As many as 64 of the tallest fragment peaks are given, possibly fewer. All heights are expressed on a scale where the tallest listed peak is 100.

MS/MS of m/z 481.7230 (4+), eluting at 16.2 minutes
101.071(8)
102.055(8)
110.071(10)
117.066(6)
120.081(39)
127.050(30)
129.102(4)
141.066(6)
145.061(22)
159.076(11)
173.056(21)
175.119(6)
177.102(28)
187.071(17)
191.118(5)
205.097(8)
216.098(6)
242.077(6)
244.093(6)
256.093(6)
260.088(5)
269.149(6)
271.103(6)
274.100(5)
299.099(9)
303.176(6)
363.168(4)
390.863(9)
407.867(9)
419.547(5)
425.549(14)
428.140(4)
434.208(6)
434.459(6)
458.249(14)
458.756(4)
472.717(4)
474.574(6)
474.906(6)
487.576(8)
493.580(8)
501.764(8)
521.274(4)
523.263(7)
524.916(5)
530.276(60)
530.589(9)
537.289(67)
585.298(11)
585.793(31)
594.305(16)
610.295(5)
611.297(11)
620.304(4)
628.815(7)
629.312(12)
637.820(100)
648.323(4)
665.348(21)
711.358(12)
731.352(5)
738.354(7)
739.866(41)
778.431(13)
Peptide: GDSGEGFSQGSHLQPHQR
Certainty: 0.99
Chemical formula: C79H118N28O29; Error: +0.5 ppm; Matched intensity: 82%; Bonds covered: 14 of 17; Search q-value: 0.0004; Measured neutral mass: 1922.863 Da; Cleavage: one end was not made by the enzyme; Order not shown by the fragments: G1-D2, G4-E5, P15-H16
Labelled peaks: 175.119 is y1+, 303.176 is y2+, 537.289 is y4+, 269.149 is y4++, 665.348 is y5+, 778.431 is y6+, 458.249 is y7++, 501.764 is y8++, 530.276 is y9++, 594.305 is y10++, 637.820 is y11++, 425.549 is y11+++, 711.358 is y12++, 474.574 is y12+++, 739.866 is y13++, 493.580 is y13+++, 173.056 is b2+, 260.088 is b3+, 648.323 is y5-NH3+, 521.274 is y9-H2O++, 585.298 is y10-H2O++, 585.793 is y10-NH3++, 628.815 is y11-H2O++, 629.312 is y11-NH3++, 731.352 is y13-NH3++, 242.077 is b3-H2O+, 299.099 is b4-H2O+, 428.140 is b5-H2O+, 145.061 is a2+, 159.076 is int(GE-CO), 177.102 is int(GF-CO), 187.071 is int(GE), 205.097 is int(GF), 216.098 is int(SQ), 244.093 is int(GEG), 256.093 is int(SGE-H2O), 274.100 is int(SGE), 363.168 is int(FSQ), 101.071 is Q immonium, 102.055 is E immonium, 110.071 is H immonium, 120.081 is F immonium, 458.756 is y7++ M+1, 474.906 is y12+++ M+1

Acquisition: Experimental condition: run type: standard; material: synthetic tryptic peptide pool. Fragmentation by HCD; spectra measured on Orbitrap Fusion ETD. Origin: chemical peptide synthesis.